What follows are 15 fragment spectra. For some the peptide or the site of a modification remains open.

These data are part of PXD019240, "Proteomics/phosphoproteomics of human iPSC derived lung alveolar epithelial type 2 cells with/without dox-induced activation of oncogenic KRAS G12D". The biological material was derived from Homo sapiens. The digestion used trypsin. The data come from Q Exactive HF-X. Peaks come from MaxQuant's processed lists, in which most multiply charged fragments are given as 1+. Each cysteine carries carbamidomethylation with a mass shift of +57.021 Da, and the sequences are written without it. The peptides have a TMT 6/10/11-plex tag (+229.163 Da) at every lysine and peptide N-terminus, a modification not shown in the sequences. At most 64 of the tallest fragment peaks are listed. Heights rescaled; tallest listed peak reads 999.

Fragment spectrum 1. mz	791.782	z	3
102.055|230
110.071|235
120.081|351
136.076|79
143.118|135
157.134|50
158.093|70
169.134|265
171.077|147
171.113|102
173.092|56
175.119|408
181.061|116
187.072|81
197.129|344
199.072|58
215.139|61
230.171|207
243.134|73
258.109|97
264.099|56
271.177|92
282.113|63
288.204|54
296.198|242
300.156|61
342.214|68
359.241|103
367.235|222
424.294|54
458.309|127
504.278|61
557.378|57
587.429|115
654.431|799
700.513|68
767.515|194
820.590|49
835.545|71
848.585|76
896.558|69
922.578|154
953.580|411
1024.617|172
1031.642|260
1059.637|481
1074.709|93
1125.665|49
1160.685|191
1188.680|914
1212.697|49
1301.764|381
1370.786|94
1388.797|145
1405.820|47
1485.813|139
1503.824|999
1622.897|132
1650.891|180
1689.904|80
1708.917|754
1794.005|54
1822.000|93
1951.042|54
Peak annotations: no assignments
Sequence: no confident match
Observed mass: 2372.324 Da

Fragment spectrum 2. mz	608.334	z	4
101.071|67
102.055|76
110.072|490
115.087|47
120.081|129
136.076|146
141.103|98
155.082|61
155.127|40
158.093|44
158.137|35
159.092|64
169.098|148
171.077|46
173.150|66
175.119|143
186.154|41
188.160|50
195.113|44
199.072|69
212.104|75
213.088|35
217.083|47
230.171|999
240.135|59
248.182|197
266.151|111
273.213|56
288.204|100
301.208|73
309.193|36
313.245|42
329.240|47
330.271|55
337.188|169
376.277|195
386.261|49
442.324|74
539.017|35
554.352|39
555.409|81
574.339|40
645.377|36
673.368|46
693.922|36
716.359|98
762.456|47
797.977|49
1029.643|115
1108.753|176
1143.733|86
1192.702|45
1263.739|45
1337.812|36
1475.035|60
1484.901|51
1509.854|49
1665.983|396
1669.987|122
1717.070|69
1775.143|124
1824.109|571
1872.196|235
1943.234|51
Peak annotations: no assignments
Sequence: unknown
Observed mass: 2429.307 Da

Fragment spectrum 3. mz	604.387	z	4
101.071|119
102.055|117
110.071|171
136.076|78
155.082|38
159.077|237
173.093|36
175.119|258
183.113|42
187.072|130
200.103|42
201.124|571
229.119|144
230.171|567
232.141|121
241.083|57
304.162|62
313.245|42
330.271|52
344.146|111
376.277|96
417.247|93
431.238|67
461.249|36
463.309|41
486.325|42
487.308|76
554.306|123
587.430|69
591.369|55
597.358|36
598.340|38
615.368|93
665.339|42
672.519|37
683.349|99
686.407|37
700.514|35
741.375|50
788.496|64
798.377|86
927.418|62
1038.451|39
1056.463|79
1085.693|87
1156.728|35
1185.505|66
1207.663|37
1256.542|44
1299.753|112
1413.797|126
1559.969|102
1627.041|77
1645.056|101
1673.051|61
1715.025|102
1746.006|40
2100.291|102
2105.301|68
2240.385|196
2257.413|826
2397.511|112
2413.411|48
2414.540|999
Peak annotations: no assignments
Sequence: no reliable match
Observed mass: 2413.519 Da

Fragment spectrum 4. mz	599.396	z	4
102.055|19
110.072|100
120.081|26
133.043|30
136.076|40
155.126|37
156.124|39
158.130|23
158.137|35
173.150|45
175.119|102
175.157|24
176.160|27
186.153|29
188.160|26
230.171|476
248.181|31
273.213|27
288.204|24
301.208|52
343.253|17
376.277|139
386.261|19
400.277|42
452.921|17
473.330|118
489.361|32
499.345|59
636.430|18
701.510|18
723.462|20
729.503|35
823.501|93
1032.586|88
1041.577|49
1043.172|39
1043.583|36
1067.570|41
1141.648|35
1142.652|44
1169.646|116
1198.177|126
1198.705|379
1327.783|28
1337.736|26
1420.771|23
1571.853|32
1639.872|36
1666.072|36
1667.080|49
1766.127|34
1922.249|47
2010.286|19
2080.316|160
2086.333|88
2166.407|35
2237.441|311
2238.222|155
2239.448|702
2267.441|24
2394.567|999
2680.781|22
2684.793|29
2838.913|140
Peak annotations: no assignments
Sequence: no confident match
Observed mass: 2393.555 Da

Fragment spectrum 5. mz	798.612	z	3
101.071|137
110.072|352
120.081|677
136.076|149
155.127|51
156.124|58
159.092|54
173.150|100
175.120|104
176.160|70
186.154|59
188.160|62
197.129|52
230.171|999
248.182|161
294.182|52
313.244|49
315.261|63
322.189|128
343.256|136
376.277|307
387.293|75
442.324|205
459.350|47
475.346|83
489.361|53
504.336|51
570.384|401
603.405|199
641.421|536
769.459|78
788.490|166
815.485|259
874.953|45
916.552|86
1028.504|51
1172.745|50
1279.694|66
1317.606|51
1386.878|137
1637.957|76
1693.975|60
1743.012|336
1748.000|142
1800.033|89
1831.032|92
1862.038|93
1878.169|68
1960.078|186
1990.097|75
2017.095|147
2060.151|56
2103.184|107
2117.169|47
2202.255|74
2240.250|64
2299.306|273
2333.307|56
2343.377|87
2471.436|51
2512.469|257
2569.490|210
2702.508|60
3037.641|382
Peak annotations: no assignments
Sequence: unassigned
Observed mass: 2392.814 Da

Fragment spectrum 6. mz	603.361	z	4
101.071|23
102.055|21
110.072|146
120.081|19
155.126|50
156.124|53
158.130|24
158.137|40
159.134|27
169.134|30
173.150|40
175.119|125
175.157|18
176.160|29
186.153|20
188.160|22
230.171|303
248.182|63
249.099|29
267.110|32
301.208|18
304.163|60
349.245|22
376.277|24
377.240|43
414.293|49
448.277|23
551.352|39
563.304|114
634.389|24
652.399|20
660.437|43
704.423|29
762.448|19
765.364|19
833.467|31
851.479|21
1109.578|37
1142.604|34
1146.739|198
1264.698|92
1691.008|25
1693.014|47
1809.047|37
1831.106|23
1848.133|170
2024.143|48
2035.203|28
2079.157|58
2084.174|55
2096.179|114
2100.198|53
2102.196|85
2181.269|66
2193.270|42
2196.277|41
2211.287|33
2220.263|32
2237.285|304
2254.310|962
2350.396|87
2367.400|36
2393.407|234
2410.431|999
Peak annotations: Q immonium (101.071) | E immonium (102.055) | y1 (175.119) | cleaved tag (230.171) | p (2410.431)
Sequence: GEKVRPNQNRCIVILR (prob. 0.25); or FTAQLNKASQYVSLLIR (prob. 0.20)
More than one sequence is compatible with the scan.
Observed mass: 2409.415 Da

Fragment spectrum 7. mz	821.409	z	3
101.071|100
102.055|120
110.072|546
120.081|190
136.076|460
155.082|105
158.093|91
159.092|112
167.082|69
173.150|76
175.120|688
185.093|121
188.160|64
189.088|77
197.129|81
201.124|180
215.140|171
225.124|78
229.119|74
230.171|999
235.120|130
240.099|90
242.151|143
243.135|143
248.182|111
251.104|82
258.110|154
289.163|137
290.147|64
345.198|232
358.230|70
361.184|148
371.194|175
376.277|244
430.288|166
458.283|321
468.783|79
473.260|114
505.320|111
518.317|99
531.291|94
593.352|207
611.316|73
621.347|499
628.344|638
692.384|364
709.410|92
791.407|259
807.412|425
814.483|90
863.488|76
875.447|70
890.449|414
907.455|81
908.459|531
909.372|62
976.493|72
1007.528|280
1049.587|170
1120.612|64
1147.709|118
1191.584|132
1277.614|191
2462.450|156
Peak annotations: no assignments
Sequence: unidentified
Observed mass: 2461.205 Da

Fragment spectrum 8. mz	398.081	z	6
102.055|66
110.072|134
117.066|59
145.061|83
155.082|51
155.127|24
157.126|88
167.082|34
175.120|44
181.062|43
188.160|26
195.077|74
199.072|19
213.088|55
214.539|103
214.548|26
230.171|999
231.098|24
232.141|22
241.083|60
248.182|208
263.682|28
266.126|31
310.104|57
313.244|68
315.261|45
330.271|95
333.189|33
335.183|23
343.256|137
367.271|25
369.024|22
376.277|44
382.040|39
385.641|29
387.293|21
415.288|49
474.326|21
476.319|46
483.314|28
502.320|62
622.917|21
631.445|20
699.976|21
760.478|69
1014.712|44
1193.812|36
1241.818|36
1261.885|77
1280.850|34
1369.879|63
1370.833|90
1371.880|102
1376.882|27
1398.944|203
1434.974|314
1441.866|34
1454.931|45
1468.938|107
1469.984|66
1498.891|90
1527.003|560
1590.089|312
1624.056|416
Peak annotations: no assignments
Sequence: none found
Observed mass: 2382.442 Da

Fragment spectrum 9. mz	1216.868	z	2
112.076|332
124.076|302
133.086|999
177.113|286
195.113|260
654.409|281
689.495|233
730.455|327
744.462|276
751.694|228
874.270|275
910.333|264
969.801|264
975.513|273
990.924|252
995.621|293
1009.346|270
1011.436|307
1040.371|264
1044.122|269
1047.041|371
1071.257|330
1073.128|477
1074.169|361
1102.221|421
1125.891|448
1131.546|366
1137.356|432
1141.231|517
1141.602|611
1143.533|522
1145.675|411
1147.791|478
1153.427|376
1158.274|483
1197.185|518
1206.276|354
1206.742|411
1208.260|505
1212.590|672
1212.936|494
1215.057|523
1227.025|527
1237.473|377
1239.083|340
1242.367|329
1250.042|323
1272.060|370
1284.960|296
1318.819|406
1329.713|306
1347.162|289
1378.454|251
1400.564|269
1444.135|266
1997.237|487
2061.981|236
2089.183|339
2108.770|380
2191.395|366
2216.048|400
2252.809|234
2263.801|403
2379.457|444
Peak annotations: no assignments
Sequence: not identified
Observed mass: 2431.721 Da

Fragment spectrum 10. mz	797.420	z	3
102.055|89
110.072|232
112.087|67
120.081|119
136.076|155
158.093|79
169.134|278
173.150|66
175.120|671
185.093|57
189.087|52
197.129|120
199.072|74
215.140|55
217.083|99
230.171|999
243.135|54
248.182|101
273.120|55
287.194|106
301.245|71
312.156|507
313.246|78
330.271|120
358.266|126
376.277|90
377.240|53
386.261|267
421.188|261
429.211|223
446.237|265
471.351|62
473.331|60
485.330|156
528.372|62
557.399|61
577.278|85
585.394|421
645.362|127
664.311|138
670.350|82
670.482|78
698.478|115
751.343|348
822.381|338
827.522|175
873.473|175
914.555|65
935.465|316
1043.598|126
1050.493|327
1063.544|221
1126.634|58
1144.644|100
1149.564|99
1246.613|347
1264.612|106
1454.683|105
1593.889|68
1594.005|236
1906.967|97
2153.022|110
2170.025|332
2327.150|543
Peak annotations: no assignments
Sequence: no peptide assigned
Observed mass: 2389.238 Da

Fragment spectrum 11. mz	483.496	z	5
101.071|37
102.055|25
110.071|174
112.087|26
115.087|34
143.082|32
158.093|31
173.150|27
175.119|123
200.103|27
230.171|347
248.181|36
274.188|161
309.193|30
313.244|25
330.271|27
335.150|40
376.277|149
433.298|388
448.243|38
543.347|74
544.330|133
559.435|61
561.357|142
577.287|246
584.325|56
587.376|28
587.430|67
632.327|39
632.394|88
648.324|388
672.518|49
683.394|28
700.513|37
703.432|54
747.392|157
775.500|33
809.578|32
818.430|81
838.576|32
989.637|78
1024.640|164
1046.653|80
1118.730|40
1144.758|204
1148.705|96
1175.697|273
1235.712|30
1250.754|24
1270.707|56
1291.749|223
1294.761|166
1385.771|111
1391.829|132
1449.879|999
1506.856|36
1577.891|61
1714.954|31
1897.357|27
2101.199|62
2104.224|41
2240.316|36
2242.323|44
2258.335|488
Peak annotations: no assignments
Sequence: no confident match
Observed mass: 2412.444 Da

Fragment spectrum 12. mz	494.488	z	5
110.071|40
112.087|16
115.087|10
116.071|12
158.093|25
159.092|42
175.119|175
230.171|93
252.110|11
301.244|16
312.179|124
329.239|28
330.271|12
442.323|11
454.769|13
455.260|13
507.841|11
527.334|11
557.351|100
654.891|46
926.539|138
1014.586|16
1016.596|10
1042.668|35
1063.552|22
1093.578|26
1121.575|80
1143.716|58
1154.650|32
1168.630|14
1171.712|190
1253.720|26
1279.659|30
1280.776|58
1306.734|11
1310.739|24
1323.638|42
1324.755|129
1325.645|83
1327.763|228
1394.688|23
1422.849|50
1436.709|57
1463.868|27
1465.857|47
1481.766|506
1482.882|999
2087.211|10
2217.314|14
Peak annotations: no assignments
Sequence: no reliable match
Observed mass: 2467.404 Da

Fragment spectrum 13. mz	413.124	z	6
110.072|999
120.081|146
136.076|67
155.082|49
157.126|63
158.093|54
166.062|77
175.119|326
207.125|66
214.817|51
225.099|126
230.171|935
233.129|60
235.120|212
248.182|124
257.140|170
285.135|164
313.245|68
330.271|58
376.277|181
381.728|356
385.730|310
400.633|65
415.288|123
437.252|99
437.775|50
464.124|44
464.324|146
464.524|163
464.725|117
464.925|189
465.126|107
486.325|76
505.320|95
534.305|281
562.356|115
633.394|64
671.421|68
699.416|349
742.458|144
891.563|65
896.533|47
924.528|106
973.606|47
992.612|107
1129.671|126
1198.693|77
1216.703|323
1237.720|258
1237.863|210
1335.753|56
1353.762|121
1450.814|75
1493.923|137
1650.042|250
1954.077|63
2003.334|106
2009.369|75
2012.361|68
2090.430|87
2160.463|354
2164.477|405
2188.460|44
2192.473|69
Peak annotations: no assignments
Sequence: no confident match
Observed mass: 2472.700 Da

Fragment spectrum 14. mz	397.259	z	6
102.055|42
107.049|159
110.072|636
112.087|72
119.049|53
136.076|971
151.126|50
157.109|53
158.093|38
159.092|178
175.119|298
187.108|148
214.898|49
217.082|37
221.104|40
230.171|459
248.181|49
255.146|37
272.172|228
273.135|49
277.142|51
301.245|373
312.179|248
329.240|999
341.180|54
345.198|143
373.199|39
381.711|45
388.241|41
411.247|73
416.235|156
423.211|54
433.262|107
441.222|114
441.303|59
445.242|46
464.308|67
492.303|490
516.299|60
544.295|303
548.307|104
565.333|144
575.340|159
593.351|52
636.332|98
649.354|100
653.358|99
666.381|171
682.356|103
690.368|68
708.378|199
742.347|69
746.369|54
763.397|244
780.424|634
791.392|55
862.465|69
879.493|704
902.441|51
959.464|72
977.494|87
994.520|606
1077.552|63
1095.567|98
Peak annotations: no assignments
Sequence: no reliable match
Observed mass: 2377.510 Da

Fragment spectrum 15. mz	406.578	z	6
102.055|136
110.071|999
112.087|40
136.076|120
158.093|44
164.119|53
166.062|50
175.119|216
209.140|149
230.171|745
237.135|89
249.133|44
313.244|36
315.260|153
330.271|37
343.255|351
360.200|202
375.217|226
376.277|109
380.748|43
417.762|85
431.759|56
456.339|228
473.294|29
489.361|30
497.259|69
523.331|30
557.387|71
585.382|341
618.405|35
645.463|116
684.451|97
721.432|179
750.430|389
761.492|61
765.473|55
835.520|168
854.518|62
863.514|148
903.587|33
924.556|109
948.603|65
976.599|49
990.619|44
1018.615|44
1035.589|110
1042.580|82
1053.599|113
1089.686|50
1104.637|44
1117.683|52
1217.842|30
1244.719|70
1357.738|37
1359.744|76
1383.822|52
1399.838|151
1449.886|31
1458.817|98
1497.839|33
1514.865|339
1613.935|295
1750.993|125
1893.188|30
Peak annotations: E immonium (102.055) | H immonium (110.071) | R-NH3 immonium (112.087) | y1-NH3 (158.093) | y1 (175.119) | VH-CO internal (209.140) | cleaved tag (230.171) | VH internal (237.135) | y4++ (249.133) | a1 (315.260) | b1 (343.255) | y3 (360.200) | b2 (456.339) | DK internal (473.294) | y4 (497.259) | a3 (557.387) | b3 (585.382) | b4 (684.451) | y5 (854.518) | KGMK internal (903.587) | y7 (1042.580) | y8 (1399.838) | b9 (1449.886) | y9-NH3 (1497.839) | y9 (1514.865) | y10 (1613.935) | y11 (1750.993)
Sequence: ILEVHVDKGMKHGQR (prob. 0.99)
Matched intensity: 62% | Cleavages seen: 13 of 14 | Observed mass: 2433.424 Da